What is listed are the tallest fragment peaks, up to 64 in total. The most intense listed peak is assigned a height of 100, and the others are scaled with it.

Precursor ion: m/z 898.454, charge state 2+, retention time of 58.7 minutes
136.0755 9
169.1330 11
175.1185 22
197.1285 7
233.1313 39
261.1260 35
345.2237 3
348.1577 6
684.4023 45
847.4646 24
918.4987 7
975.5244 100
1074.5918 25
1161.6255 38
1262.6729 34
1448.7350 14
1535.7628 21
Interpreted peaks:
175.1185 y1 +R
345.2237 y3 +AV
684.4023 y6 +PIE
847.4646 y7 +Y
918.4987 y8 +A
975.5244 y9 +G
1074.5918 y10 +V
1161.6255 y11 +S
1262.6729 y12 +T
1448.7350 y14 +GE
1535.7628 y15 +S
261.1260 b2 +M[Oxidation]L
348.1577 b3 +S
197.1285 b2-CH4SO
233.1313 a2
136.0755 immonium Y
Candidate: M[Oxidation]LSGETSVGAYPIEAVR (confidence 99%)
PTMs: oxidation on M1
Share of listed intensity explained: 97%
Precursor neutral mass: 1794.893 Da
Cleavage: one end was not made by the enzyme

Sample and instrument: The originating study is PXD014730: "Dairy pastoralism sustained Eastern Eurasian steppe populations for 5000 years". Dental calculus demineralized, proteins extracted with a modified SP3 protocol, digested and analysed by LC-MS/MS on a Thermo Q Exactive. Sample details: organism: Homo sapiens (ancient); material: dental calculus; extract: demineralized, SP3 protein extraction. Enzyme: trypsin. Mass spectrometer: Q Exactive.